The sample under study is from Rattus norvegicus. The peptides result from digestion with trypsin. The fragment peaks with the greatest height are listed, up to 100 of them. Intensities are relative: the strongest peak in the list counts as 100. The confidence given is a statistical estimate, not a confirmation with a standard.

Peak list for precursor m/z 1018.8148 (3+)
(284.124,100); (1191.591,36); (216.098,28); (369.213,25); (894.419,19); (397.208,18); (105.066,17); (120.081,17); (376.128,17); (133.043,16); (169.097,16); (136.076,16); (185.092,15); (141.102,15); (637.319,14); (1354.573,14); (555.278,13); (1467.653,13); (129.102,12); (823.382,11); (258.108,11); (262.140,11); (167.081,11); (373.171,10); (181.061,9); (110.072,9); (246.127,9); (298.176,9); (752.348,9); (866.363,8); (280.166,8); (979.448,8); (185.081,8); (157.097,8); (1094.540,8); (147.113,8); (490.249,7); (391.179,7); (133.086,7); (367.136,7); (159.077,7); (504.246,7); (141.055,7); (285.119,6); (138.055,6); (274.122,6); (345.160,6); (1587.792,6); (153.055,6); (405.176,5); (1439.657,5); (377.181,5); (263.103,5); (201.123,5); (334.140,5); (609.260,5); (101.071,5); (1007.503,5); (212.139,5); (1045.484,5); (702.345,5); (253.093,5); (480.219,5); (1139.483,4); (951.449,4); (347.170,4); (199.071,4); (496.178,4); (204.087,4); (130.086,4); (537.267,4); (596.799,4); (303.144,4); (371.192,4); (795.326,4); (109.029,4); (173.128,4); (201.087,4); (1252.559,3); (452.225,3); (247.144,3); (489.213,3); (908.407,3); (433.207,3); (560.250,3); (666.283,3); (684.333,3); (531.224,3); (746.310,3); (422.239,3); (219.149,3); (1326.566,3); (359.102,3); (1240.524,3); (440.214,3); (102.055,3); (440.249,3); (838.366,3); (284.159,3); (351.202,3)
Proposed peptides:
- SQC[+57.0215]LAE[+57.0215]IEHDNIPADLPSIAADFVEDK, probability 45%
- SQC[+57.0215]LAEIEH[+57.0215]DNIPADLPSIAADFVEDK, probability 20%
- SQC[+57.0215]LAEIE[+57.0215]HDNIPADLPSIAADFVEDK, probability 5%
The site of the modification is ambiguous.
Measured neutral mass: 3053.423 Da
Explained peaks, assuming the first: 101.07 is imm(Q); 102.06 is imm(E); 110.07 is imm(H); 120.08 is imm(F); 129.10 is y_1-H2O+; 130.09 is y_1-NH3+; 133.04 is imm(C(cam)); 147.11 is y_1+; 199.07 is b_2-NH3+; 216.10 is b_2+; 258.11 is internal-AAD; 262.14 is y_2+; 280.17 is internal-LPS-H2O; 284.12 is internal-PAD; 298.18 is internal-LPS; 334.14 is internal-ADF; 345.16 is internal-C[+57.0215]LA; 359.10 is b_3-NH3+; 367.14 is internal-HDN; 369.21 is internal-PSIA; 371.19 is internal-LAE[+57.0215]; 373.17 is y_3-H2O+; 376.13 is b_3+; 391.18 is y_3+; 397.21 is internal-IPAD; 405.18 is internal-AADF; 433.21 is internal-ADFV; 440.21 is internal-DNIP; 440.25 is internal-PSIAA; 480.22 is internal-HDNI; 489.21 is b_4+; 490.25 is y_4+; 496.18 is internal-EHDN; 531.22 is internal-C[+57.0215]LAE[+57.0215]; 555.28 is internal-PSIAAD; 560.25 is b_5+; 637.32 is y_5+; 746.31 is b_6+; 752.35 is y_6+; 823.38 is y_7+; 894.42 is y_8+; 1007.50 is y_9+; 1094.54 is y_10+; 1191.59 is y_11+; 1240.52 is b_10+; 1326.57 is a_11+; 1354.57 is b_11+; 1439.66 is a_12+; 1467.65 is b_12+; 1587.79 is y_15+